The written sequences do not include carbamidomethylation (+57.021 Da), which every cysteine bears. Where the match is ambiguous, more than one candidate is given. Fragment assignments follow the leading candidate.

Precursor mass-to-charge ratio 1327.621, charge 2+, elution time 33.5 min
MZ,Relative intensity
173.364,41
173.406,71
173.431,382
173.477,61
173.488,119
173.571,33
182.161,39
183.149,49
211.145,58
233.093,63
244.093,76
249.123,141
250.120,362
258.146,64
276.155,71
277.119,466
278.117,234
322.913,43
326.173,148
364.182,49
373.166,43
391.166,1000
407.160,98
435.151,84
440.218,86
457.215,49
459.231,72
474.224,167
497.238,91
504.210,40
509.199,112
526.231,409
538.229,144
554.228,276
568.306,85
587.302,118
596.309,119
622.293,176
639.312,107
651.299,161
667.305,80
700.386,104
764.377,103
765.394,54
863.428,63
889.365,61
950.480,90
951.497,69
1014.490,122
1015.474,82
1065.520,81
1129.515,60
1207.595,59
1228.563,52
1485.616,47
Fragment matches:
a2	249.123
y2-H2O	258.146
y2	276.155
b2	277.119
PLD internal	326.173
y3-H2O	373.166
b3	391.166
PLDN internal	440.218
PLDNG internal	497.238
a4	526.231
b4	554.228
y5-CH4SO	587.302
a5	639.312
y5	651.299
b5	667.305
y6-CH4SO	700.386
y6	764.377
y8-CH4SO	950.480
y8	1014.490
Suggested sequence: FENYIPLDNGVTYNSYLIM[Oxidation]DEK (90%)
PTMs: oxidation on M19
Calculated mass: 2653.2258 Da
Intensity explained: 52%
Bonds covered: 8 of 21
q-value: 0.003
Protein: Metallo-beta-lactamase domain protein (fprA, D5RFV7)

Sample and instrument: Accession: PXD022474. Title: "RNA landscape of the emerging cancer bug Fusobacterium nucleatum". The sample was sourced from Fusobacterium nucleatum subsp. nucleatum ATCC 23726. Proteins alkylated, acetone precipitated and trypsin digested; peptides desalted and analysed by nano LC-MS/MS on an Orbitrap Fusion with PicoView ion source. Experimental condition: strain: ATCC 23726. Enzymatic digestion was performed using trypsin. Fragment spectra were generated by HCD and measured on Orbitrap Fusion.